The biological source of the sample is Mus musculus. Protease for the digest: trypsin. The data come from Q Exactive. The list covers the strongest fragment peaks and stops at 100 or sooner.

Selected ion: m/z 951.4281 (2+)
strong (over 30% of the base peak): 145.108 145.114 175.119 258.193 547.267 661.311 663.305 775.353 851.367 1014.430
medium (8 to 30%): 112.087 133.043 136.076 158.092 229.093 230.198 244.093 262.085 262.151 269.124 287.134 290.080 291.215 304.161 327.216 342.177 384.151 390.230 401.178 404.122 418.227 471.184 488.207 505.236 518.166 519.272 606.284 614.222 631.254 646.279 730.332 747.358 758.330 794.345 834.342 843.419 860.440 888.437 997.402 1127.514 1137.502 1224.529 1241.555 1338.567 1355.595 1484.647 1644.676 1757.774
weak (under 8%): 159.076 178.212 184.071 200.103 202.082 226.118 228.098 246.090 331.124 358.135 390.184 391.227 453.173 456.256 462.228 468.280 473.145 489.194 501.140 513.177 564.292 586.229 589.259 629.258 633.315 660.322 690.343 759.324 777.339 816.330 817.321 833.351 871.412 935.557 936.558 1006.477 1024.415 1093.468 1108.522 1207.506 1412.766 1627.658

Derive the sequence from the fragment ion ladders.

Neutral precursor mass: 1900.842 Da, from m/z 951.4281 at charge 2+.

y ions: C-terminus first, starting mass water plus a proton (19.018):
y1 175.119: +156.101 = R
y2 304.161: +129.042 = E
y4 505.236: +201.075 = maybe N + S; order not shown
y5 606.284: +101.048 = T
y6 663.305: +57.021 = G
y7 794.345: +131.040 = M
y8 851.367: +57.022 = G
y9 1014.430: +163.063 = Y
y10 1127.514: +113.084 = L/I
y11 1241.555: +114.041 = N
y12 1355.595: +114.040 = N
y14 1644.676: +289.081 = maybe C(+57.02) + E; order not shown
What is left from the last y ion to MH+: 257.17 = L/I with the terminal +144.10

b ions read from the N-terminal end; the starting point is a proton (1.007):
b1 258.193: +257.186 = L/I with the terminal +144.10
b2 418.227: +160.034 = C(+57.02)
b3 547.267: +129.040 = E
b4 661.311: +114.044 = N
b5 775.353: +114.042 = N
b6 888.437: +113.084 = L/I
b8 1108.522: +220.085 = maybe G + Y; order not shown

From these steps alone: (itraq4)-LC(cam)ENNLYGMGT{201.075}ER. I and L are not distinguished.

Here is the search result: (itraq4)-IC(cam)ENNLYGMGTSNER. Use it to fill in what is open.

SN weighs 201.075, for the gap of 201.075.
The peptide's calculated mass is 1900.853 Da.

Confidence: 0.99
Peak annotations: immonium R-NH3 112.087 | immonium C(cam) 133.043 | immonium Y 136.076 | whole tag 145.108 | y1-NH3 158.092 | int. GT 159.076 | y1 175.119 | int. SN-H2O 184.071 | int. SN 202.082 | int. NN 229.093 | a1 230.198 | int. EN 244.093 | int. GMG 246.090 | b1 258.193 | int. C(cam)E-CO 262.085 | y2-NH3 287.134 | int. C(cam)E 290.080 | y2 304.161 | int. SNE 331.124 | int. NNL 342.177 | int. ENN 358.135 | a2 390.230 | y3-NH3 401.178 | int. C(cam)EN 404.122 | b2 418.227 | y4-NH3 488.207 | y4 505.236 | int. C(cam)ENN 518.166 | a3 519.272 | b3 547.267 | y5-NH3 589.259 | y5 606.284 | a4 633.315 | y6-NH3 646.279 | b4 661.311 | y6 663.305 | a5 747.358 | b5-NH3 758.330 | b5 775.353 | y7 794.345 | y8-H2O 833.351 | y8-NH3 834.342 | y8 851.367 | a6 860.440 | b6-NH3 871.412 | b6 888.437 | y9-NH3 997.402 | y9 1014.430 | b8 1108.522 | y10 1127.514 | y11-NH3 1224.529 | y11 1241.555 | y12-NH3 1338.567 | y12 1355.595 | y14-NH3 1627.658 | y14 1644.676